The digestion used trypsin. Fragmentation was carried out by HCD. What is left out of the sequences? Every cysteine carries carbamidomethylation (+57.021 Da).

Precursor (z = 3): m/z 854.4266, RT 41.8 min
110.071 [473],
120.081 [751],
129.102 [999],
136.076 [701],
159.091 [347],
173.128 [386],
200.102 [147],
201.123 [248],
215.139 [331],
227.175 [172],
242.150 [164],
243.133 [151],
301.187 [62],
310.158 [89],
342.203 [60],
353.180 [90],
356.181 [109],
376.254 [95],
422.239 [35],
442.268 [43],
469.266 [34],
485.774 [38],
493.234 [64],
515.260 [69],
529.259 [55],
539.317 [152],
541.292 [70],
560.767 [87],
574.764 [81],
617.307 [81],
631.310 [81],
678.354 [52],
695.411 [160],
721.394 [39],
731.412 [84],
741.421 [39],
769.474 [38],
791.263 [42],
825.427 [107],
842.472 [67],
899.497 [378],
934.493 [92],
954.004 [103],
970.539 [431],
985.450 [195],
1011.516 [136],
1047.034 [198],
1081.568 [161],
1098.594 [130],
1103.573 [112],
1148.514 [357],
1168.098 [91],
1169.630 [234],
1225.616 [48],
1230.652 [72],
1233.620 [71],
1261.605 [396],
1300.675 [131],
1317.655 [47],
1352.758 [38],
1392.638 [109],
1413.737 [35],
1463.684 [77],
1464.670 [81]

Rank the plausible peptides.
{"GLLDAAHFCYLMAQAGFGVYTKK": 0.99}

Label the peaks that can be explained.
y1-H2O at 129.102; F immonium at 120.081; Y immonium at 136.076; H immonium at 110.071; y9 at 970.539; b11 at 1261.605; y8 at 899.497; b10 at 1148.514; y11 at 1169.630; b9 at 985.450; internal-LL at 227.175; y10-NH3 at 1081.568; y6 at 695.411; y4 at 539.317; internal-AQ at 200.102; y12 at 1300.675; y10 at 1098.594; b12 at 1392.638; b8 at 825.427; y3 at 376.254; b11 2+ at 631.310; b10 2+ at 574.764; b13 at 1463.684; b6 at 541.292; y7 at 842.472; b9 2+ at 493.234; internal-LLD at 342.203; b7 at 678.354; y9 2+ at 485.774; y13 at 1413.737